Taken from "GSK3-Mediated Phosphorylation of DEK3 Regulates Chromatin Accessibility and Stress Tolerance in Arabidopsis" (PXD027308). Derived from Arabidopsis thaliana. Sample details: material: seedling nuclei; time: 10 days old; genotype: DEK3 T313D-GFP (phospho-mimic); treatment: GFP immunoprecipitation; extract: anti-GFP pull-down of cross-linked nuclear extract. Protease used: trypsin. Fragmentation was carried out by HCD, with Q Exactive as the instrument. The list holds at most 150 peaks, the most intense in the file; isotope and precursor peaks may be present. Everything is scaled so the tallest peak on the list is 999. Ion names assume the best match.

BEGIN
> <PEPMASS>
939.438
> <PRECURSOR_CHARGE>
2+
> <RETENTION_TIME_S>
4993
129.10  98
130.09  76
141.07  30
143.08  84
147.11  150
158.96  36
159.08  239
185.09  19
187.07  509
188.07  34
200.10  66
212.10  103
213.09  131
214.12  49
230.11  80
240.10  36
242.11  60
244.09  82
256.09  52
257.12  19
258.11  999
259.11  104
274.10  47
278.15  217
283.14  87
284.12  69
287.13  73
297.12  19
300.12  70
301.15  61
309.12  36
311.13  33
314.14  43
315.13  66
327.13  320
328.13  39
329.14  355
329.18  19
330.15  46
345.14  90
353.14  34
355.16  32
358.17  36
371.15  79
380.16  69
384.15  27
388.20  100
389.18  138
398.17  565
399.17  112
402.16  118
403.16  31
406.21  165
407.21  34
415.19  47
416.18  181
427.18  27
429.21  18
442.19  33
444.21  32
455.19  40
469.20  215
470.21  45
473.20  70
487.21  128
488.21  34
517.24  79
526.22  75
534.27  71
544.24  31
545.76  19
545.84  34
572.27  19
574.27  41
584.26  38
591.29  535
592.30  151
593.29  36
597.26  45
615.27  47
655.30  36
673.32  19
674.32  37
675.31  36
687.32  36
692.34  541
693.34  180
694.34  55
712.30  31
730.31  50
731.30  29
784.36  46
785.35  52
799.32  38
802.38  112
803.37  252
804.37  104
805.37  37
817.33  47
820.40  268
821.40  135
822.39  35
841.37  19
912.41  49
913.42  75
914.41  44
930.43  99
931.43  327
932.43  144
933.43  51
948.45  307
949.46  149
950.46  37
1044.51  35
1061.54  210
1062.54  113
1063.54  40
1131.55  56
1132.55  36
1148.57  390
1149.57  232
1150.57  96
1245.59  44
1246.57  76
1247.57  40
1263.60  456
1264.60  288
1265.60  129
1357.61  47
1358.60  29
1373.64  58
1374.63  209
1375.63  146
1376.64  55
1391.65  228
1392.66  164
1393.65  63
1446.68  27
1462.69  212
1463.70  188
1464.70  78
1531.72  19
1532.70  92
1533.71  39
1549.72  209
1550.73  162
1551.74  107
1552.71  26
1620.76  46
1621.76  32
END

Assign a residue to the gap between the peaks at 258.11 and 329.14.
Observed difference: 71.03. Matching residue: alanine (A). Residue mass: 71.04.

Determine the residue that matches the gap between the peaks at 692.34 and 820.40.
Delta = 128.06; match: glutamine (Q) (residue mass 128.06).

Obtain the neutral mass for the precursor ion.
Using (m/z − 1.00728) × 2, the mass is 1876.861 Da.

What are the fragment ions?
147.11 is y1 | 278.15 is y2 | 406.21 is y3 | 534.27 is y4 | 591.29 is y5 | 692.34 is y6 | 820.40 is y7 | 948.45 is y8 | 1061.54 is y9 | 1148.57 is y10 | 1263.60 is y11 | 1391.65 is y12 | 1462.69 is y13 | 1549.72 is y14 | 1620.76 is y15 | 187.07 is b2 | 258.11 is b3 | 329.14 is b4 | 416.18 is b5 | 487.21 is b6 | 615.27 is b7 | 730.31 is b8 | 817.33 is b9 | 129.10 is y1-H2O | 130.09 is y1-NH3 | 388.20 is y3-H2O | 389.18 is y3-NH3 | 517.24 is y4-NH3 | 574.27 is y5-NH3 | 675.31 is y6-NH3 | 802.38 is y7-H2O | 803.37 is y7-NH3 | 931.43 is y8-NH3 | 1044.51 is y9-NH3 | 1131.55 is y10-NH3 | 1245.59 is y11-H2O | 1246.57 is y11-NH3 | 1373.64 is y12-H2O | 1374.63 is y12-NH3 | 687.32 is y12-H2O++ | 1531.72 is y14-H2O | 1532.70 is y14-NH3 | 240.10 is b3-H2O | 311.13 is b4-H2O | 398.17 is b5-H2O | 469.20 is b6-H2O | 597.26 is b7-H2O | 799.32 is b9-H2O | 912.41 is b10-H2O | 159.08 is a2 | 230.11 is a3 | 301.15 is a4 | 143.08 is internal AA | 200.10 is internal AQ | 214.12 is internal AAA | 244.09 is internal QD | 257.12 is internal QQ | 287.13 is internal SAQ | 314.14 is internal GQQ | 315.13 is internal AQD | 329.18 is internal SLQ | 358.17 is internal QQT | 402.16 is internal SAQD | 415.19 is internal QQTG | 444.21 is internal QDSL | 188.07 is b2 M+1 | 259.11 is b3 M+1 | 330.15 is b4 M+1 | 399.17 is b5-H2O M+1 | 403.16 is internal SAQD M+1 | 407.21 is y3 M+1 | 470.21 is b6-H2O M+1 | 488.21 is b6 M+1 | 592.30 is y5 M+1 | 693.34 is y6 M+1 | 694.34 is y6 M+2 | 731.30 is b8 M+1 | 804.37 is y7-NH3 M+1 | 805.37 is y7-NH3 M+2 | 821.40 is y7 M+1 | 822.39 is y7 M+2 | 932.43 is y8-NH3 M+1 | 933.43 is y8-NH3 M+2 | 949.46 is y8 M+1 | 950.46 is y8 M+2 | 1062.54 is y9 M+1 | 1063.54 is y9 M+2 | 1132.55 is y10-NH3 M+1 | 1149.57 is y10 M+1 | 1150.57 is y10 M+2 | 1247.57 is y11-NH3 M+1 | 1264.60 is y11 M+1 | 1265.60 is y11 M+2 | 1375.63 is y12-NH3 M+1 | 1376.64 is y12-NH3 M+2 | 1392.66 is y12 M+1 | 1393.65 is y12 M+2 | 1463.70 is y13 M+1 | 1464.70 is y13 M+2 | 1533.71 is y14-NH3 M+1 | 1550.73 is y14 M+1 | 1551.74 is y14 M+2 | 1621.76 is y15 M+1

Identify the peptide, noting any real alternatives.
DAAASAQDSLQQTGQQMK
Conf.: 0.99

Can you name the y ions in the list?
y1, y2, y3, y4, y5, y6, y7, y8, y9, y10, y11, y12, y13, y14 and y15.